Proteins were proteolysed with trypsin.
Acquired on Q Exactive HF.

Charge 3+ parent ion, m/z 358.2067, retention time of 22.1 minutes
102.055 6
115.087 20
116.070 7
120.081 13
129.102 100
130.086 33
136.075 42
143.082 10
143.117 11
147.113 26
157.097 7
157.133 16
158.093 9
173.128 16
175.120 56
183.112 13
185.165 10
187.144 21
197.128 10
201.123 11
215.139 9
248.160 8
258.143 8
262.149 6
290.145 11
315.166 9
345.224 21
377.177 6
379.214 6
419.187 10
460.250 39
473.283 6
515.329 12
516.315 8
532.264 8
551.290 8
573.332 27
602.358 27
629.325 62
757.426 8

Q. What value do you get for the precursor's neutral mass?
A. 1071.598 Da; that is (m/z − 1.00728) times 3.

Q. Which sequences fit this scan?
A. TTIKPLEDR
How sure: high

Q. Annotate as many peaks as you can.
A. 102.055 -> Imm-E; 158.093 -> y1-NH3; 175.120 -> y1; 290.145 -> y2; 315.166 -> y5++; 379.214 -> y6++; 419.187 -> y3; 532.264 -> y4; 629.325 -> y5; 757.426 -> y6

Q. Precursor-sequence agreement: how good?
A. The mass error is +5.4 ppm, as the calculated m/z is 358.2048.

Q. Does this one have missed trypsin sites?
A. No missed cleavages.